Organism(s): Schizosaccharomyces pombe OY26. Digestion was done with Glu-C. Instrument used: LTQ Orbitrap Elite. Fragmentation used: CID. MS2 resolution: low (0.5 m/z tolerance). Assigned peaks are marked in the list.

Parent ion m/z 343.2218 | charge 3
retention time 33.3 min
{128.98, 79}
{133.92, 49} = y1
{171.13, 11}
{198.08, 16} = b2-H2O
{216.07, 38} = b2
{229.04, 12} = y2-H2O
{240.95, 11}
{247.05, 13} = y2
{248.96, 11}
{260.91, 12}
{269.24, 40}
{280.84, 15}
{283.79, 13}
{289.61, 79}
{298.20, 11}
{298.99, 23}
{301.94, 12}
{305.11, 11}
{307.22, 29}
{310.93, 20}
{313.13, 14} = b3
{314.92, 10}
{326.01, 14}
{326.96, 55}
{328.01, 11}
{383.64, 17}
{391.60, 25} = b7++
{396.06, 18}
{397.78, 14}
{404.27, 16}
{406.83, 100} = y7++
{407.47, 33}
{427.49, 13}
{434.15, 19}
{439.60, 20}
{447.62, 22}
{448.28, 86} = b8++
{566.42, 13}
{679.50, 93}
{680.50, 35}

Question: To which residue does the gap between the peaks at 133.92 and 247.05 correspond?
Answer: The gap amounts to 113.13; the matching residue is leucine or isoleucine (L/I) at residue mass 113.08.

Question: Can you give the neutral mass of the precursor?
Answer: The neutral mass is 1026.644 Da, from (m/z − 1.00728) × 3.

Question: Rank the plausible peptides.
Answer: SKPKKVLLD [high, 99%]

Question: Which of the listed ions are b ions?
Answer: b2, b3, b7 and b8.

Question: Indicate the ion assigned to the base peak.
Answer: m/z 406.83 = y7++; the last 7 residues (PKKVLLD), charge 2+.

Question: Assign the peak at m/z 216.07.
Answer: Peak at m/z 216.07, assigned b2: the first 2 residues (SK), charge 1+.

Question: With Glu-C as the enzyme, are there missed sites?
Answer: Zero missed sites.